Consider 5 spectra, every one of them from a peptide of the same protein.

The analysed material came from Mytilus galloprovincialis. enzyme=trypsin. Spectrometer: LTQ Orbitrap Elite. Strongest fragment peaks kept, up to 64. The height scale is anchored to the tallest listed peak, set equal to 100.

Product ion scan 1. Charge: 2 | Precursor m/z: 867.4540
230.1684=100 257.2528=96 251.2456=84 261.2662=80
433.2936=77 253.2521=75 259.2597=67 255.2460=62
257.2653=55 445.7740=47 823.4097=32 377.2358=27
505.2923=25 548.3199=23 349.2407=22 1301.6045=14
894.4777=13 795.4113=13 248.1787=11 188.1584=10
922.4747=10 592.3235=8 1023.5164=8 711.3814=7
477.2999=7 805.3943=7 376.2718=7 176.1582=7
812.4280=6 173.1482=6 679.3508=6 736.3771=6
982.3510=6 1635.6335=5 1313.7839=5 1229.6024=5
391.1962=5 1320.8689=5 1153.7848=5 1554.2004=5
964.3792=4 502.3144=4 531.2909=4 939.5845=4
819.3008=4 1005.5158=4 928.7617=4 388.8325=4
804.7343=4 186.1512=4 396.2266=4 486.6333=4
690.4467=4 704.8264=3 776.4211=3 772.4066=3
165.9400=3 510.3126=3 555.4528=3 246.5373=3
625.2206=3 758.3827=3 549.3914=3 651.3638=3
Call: (tmt)-FQSSGSVTYN(deam)GK(tmt) (very high)
Peak labels:
230.1684=100 [whole tag] 257.2528=96 [n/a] 251.2456=84 [n/a] 261.2662=80 [n/a]
433.2936=77 [y2] 253.2521=75 [n/a] 259.2597=67 [n/a] 255.2460=62 [n/a]
257.2653=55 [n/a] 445.7740=47 [n/a] 823.4097=32 [b6] 377.2358=27 [b1]
505.2923=25 [b2] 548.3199=23 [y3] 349.2407=22 [a1] 1301.6045=14 [b10]
894.4777=13 [y6-17] 795.4113=13 [a6] 248.1787=11 [n/a] 188.1584=10 [n/a]
922.4747=10 [b7] 592.3235=8 [b3] 1023.5164=8 [b8] 711.3814=7 [y4]
477.2999=7 [a2] 805.3943=7 [b6-18] 376.2718=7 [y1] 176.1582=7 [n/a]
812.4280=6 [y5] 173.1482=6 [n/a] 679.3508=6 [b4] 736.3771=6 [b5]
982.3510=6 [n/a] 1635.6335=5 [n/a] 1313.7839=5 [n/a] 1229.6024=5 [y10]
391.1962=5 [n/a] 1320.8689=5 [n/a] 1153.7848=5 [n/a] 1554.2004=5 [n/a]
964.3792=4 [n/a] 502.3144=4 [n/a] 531.2909=4 [y3-17] 939.5845=4 [n/a]
819.3008=4 [n/a] 1005.5158=4 [b8-18] 928.7617=4 [n/a] 388.8325=4 [n/a]
804.7343=4 [n/a] 186.1512=4 [n/a] 396.2266=4 [n/a] 486.6333=4 [n/a]
690.4467=4 [n/a] 704.8264=3 [n/a] 776.4211=3 [n/a] 772.4066=3 [n/a]
165.9400=3 [n/a] 510.3126=3 [n/a] 555.4528=3 [n/a] 246.5373=3 [n/a]
625.2206=3 [n/a] 758.3827=3 [n/a] 549.3914=3 [n/a] 651.3638=3 [a4]

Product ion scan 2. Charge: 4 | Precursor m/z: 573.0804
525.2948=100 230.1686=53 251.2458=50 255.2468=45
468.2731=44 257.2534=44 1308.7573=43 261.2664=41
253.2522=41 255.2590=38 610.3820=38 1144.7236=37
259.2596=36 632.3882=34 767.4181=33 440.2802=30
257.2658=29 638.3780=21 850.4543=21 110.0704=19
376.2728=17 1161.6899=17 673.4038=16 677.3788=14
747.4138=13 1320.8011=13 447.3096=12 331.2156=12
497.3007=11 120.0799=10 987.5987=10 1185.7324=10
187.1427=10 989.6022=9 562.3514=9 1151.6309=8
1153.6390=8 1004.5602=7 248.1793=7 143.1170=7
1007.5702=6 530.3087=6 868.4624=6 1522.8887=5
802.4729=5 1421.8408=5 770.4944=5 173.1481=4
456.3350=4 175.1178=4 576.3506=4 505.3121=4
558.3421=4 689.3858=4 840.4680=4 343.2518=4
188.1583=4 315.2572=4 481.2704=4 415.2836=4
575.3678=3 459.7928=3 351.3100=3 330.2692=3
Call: (tmt)-THGIETIFGK(tmt)N(deam)GQAK(tmt) (very high)
Peak labels:
525.2948=100 [b3] 230.1686=53 [whole tag] 251.2458=50 [n/a] 255.2468=45 [n/a]
468.2731=44 [b2] 257.2534=44 [n/a] 1308.7573=43 [y8] 261.2664=41 [n/a]
253.2522=41 [n/a] 255.2590=38 [n/a] 610.3820=38 [a4] 1144.7236=37 [n/a]
259.2596=36 [n/a] 632.3882=34 [y4] 767.4181=33 [b5] 440.2802=30 [a2]
257.2658=29 [n/a] 638.3780=21 [b4] 850.4543=21 [b6-18] 110.0704=19 [immonium H]
376.2728=17 [y1] 1161.6899=17 [y7] 673.4038=16 [n/a] 677.3788=14 [int FGK(tmt)N(deam)]
747.4138=13 [y5] 1320.8011=13 [n/a] 447.3096=12 [y2] 331.2156=12 [b1]
497.3007=11 [a3] 120.0799=10 [immonium F] 987.5987=10 [n/a] 1185.7324=10 [n/a]
187.1427=10 [n/a] 989.6022=9 [n/a] 562.3514=9 [int FGK(tmt)] 1151.6309=8 [n/a]
1153.6390=8 [n/a] 1004.5602=7 [n/a] 248.1793=7 [n/a] 143.1170=7 [n/a]
1007.5702=6 [n/a] 530.3087=6 [int GK(tmt)N(deam)] 868.4624=6 [b6] 1522.8887=5 [y10]
802.4729=5 [n/a] 1421.8408=5 [y9] 770.4944=5 [n/a] 173.1481=4 [n/a]
456.3350=4 [n/a] 175.1178=4 [n/a] 576.3506=4 [n/a] 505.3121=4 [n/a]
558.3421=4 [y3-17] 689.3858=4 [n/a] 840.4680=4 [a6] 343.2518=4 [n/a]
188.1583=4 [n/a] 315.2572=4 [n/a] 481.2704=4 [n/a] 415.2836=4 [int GK(tmt)]
575.3678=3 [y3] 459.7928=3 [n/a] 351.3100=3 [n/a] 330.2692=3 [n/a]

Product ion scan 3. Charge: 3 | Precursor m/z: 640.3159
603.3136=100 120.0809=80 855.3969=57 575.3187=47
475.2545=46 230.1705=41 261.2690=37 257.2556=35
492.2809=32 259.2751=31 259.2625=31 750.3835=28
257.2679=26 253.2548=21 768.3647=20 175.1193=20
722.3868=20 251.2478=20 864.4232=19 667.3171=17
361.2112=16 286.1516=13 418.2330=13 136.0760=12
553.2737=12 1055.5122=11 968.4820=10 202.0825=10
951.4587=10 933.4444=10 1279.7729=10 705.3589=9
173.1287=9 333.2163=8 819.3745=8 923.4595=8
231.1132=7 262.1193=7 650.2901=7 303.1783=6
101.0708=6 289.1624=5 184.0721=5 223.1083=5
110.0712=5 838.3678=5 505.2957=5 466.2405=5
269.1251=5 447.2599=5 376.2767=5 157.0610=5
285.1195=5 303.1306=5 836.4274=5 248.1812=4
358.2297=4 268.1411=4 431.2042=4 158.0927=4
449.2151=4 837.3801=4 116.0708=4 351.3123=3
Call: (tmt)-MGGQFNSLSTNSYQR (very high)
Peak labels:
603.3136=100 [b4] 120.0809=80 [immonium F] 855.3969=57 [y7] 575.3187=47 [a4]
475.2545=46 [b3] 230.1705=41 [whole tag] 261.2690=37 [n/a] 257.2556=35 [n/a]
492.2809=32 [n/a] 259.2751=31 [n/a] 259.2625=31 [n/a] 750.3835=28 [b5]
257.2679=26 [n/a] 253.2548=21 [n/a] 768.3647=20 [y6] 175.1193=20 [y1]
722.3868=20 [a5] 251.2478=20 [n/a] 864.4232=19 [b6] 667.3171=17 [y5]
361.2112=16 [b1] 286.1516=13 [y2-17] 418.2330=13 [b2] 136.0760=12 [immonium Y]
553.2737=12 [y4] 1055.5122=11 [y9] 968.4820=10 [y8] 202.0825=10 [int NS]
951.4587=10 [b7] 933.4444=10 [b7-18] 1279.7729=10 [n/a] 705.3589=9 [n/a]
173.1287=9 [n/a] 333.2163=8 [a1] 819.3745=8 [n/a] 923.4595=8 [a7]
231.1132=7 [n/a] 262.1193=7 [int FN] 650.2901=7 [y5-17] 303.1783=6 [y2]
101.0708=6 [immonium Q] 289.1624=5 [n/a] 184.0721=5 [int NS-18] 223.1083=5 [n/a]
110.0712=5 [n/a] 838.3678=5 [y7-17] 505.2957=5 [n/a] 466.2405=5 [y3]
269.1251=5 [n/a] 447.2599=5 [a3] 376.2767=5 [n/a] 157.0610=5 [n/a]
285.1195=5 [int STN-18] 303.1306=5 [int STN] 836.4274=5 [a6] 248.1812=4 [n/a]
358.2297=4 [n/a] 268.1411=4 [n/a] 431.2042=4 [n/a] 158.0927=4 [y1-17]
449.2151=4 [y3-17] 837.3801=4 [y7-18] 116.0708=4 [n/a] 351.3123=3 [n/a]

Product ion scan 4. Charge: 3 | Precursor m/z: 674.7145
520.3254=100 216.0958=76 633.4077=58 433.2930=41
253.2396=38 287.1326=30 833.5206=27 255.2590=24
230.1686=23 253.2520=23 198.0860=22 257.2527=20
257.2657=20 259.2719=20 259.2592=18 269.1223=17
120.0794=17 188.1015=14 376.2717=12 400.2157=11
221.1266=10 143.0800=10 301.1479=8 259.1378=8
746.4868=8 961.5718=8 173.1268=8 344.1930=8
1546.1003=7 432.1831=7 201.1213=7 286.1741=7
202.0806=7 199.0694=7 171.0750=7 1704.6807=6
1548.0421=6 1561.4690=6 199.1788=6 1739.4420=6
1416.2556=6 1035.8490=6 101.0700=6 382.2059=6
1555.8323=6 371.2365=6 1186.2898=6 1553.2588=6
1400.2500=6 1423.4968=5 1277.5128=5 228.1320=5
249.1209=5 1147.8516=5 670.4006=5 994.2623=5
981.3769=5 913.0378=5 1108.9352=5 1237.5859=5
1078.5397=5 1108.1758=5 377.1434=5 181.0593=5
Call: NTALLTFSNVQSLISGK(tmt) (very high)
Peak labels:
520.3254=100 [y3] 216.0958=76 [b2] 633.4077=58 [y4] 433.2930=41 [y2]
253.2396=38 [n/a] 287.1326=30 [b3] 833.5206=27 [y6] 255.2590=24 [n/a]
230.1686=23 [whole tag] 253.2520=23 [n/a] 198.0860=22 [b2-18] 257.2527=20 [n/a]
257.2657=20 [n/a] 259.2719=20 [n/a] 259.2592=18 [n/a] 269.1223=17 [b3-18]
120.0794=17 [immonium F] 188.1015=14 [a2] 376.2717=12 [y1] 400.2157=11 [b4]
221.1266=10 [int TF-28] 143.0800=10 [n/a] 301.1479=8 [int SNV] 259.1378=8 [a3]
746.4868=8 [y5] 961.5718=8 [y7] 173.1268=8 [int SL-28] 344.1930=8 [n/a]
1546.1003=7 [n/a] 432.1831=7 [n/a] 201.1213=7 [int SL] 286.1741=7 [int TAL]
202.0806=7 [int SN] 199.0694=7 [b2-17] 171.0750=7 [n/a] 1704.6807=6 [n/a]
1548.0421=6 [n/a] 1561.4690=6 [n/a] 199.1788=6 [n/a] 1739.4420=6 [n/a]
1416.2556=6 [n/a] 1035.8490=6 [n/a] 101.0700=6 [immonium Q] 382.2059=6 [b4-18]
1555.8323=6 [n/a] 371.2365=6 [n/a] 1186.2898=6 [n/a] 1553.2588=6 [n/a]
1400.2500=6 [n/a] 1423.4968=5 [n/a] 1277.5128=5 [n/a] 228.1320=5 [int VQ]
249.1209=5 [int TF] 1147.8516=5 [n/a] 670.4006=5 [n/a] 994.2623=5 [n/a]
981.3769=5 [n/a] 913.0378=5 [n/a] 1108.9352=5 [n/a] 1237.5859=5 [n/a]
1078.5397=5 [n/a] 1108.1758=5 [n/a] 377.1434=5 [n/a] 181.0593=5 [n/a]

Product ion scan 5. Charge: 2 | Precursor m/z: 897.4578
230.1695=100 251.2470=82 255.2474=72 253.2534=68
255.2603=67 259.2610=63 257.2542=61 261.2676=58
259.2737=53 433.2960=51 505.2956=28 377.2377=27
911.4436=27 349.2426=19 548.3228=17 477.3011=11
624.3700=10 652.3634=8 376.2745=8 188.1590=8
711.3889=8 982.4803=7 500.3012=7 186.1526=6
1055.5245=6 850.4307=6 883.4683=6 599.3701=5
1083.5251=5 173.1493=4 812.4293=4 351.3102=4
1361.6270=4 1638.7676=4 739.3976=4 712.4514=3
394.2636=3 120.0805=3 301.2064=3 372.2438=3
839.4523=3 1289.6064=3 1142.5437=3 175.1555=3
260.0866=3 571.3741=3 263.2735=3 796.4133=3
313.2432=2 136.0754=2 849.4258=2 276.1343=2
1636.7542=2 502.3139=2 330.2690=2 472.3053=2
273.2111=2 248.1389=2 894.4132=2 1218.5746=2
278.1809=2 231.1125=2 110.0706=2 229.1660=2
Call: (tmt)-FQFSGDATYN(deam)GK(tmt) (very high)
Peak labels:
230.1695=100 [whole tag] 251.2470=82 [n/a] 255.2474=72 [n/a] 253.2534=68 [n/a]
255.2603=67 [n/a] 259.2610=63 [n/a] 257.2542=61 [n/a] 261.2676=58 [n/a]
259.2737=53 [n/a] 433.2960=51 [y2] 505.2956=28 [b2] 377.2377=27 [b1]
911.4436=27 [b6] 349.2426=19 [a1] 548.3228=17 [y3] 477.3011=11 [a2]
624.3700=10 [a3] 652.3634=8 [b3] 376.2745=8 [y1] 188.1590=8 [n/a]
711.3889=8 [y4] 982.4803=7 [b7] 500.3012=7 [n/a] 186.1526=6 [n/a]
1055.5245=6 [y8] 850.4307=6 [n/a] 883.4683=6 [y6] 599.3701=5 [n/a]
1083.5251=5 [b8] 173.1493=4 [n/a] 812.4293=4 [y5] 351.3102=4 [n/a]
1361.6270=4 [b10] 1638.7676=4 [n/a] 739.3976=4 [b4] 712.4514=3 [n/a]
394.2636=3 [n/a] 120.0805=3 [immonium F] 301.2064=3 [n/a] 372.2438=3 [n/a]
839.4523=3 [n/a] 1289.6064=3 [y10] 1142.5437=3 [y9] 175.1555=3 [n/a]
260.0866=3 [int SGD] 571.3741=3 [n/a] 263.2735=3 [n/a] 796.4133=3 [b5]
313.2432=2 [n/a] 136.0754=2 [immonium Y] 849.4258=2 [n/a] 276.1343=2 [n/a]
1636.7542=2 [n/a] 502.3139=2 [n/a] 330.2690=2 [n/a] 472.3053=2 [n/a]
273.2111=2 [n/a] 248.1389=2 [n/a] 894.4132=2 [b6-17] 1218.5746=2 [n/a]
278.1809=2 [n/a] 231.1125=2 [n/a] 110.0706=2 [n/a] 229.1660=2 [n/a]

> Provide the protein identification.
VWFD domain-containing protein (MGAL_10B092382A, A0A8B6HNF8).